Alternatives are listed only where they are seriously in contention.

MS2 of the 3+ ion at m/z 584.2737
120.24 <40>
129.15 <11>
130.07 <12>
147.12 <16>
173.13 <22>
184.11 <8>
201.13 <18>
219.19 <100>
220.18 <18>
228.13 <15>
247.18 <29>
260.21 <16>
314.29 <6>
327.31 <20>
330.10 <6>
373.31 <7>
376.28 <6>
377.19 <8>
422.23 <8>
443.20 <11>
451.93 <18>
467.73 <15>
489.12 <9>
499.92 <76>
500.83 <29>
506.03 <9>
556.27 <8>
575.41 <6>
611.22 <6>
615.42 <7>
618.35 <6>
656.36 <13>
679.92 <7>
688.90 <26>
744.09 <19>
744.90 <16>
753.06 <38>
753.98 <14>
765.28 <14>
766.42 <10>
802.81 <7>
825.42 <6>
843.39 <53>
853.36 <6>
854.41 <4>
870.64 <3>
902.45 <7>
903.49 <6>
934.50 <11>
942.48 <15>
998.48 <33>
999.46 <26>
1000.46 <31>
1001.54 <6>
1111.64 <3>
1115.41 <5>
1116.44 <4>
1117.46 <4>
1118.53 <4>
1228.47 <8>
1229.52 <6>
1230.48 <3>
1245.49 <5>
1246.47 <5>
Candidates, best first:
  FVEFNDPHFNDELK - 0.99
Mods: none; Elemental formula: C81H111N19O25; Monoisotopic mass: 1749.7999 Da; Precursor error: -0.3 ppm; Explained intensity: 44%; Bonds covered: 9 of 13; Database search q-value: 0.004; Source protein: Transformation/transcription domain-associated protein (trrap, A0A0R4ITC5); Organism: Danio rerio; Observed mass: 1749.799 Da; Residues whose order the peaks leave open: F1-V2, N5-D6, N10-E12
Explained peaks: 147.12 y1, 260.21 y2, 618.35 y5, 765.28 y6, 902.45 y7, 451.93 y7 2+, 499.92 y8 2+, 1228.47 y10, 753.06 y12 2+, 247.18 b2, 376.28 b3, 129.15 y1-H2O, 130.07 y1-NH3, 744.09 y12-H2O 2+, 1115.41 b9-H2O, 219.19 a2, 443.20 y7-NH3 2+ or y7-H2O 2+, 120.24 Imm-F

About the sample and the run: The specimen is from Danio rerio. Embryos dissociated with collagenase I; exosomes isolated from supernatant by ultracentrifugation; GFP-trap enrichment; nanoLC C18 100 min gradient on Orbitrap Fusion, HCD with ion trap MS2. Recorded for this sample: material: extracellular vesicles. The proteins were cleaved with trypsin. The measurements used LTQ Orbitrap as the mass spectrometer and HCD for fragmentation. Expect fragment mass errors of up to 0.5 m/z.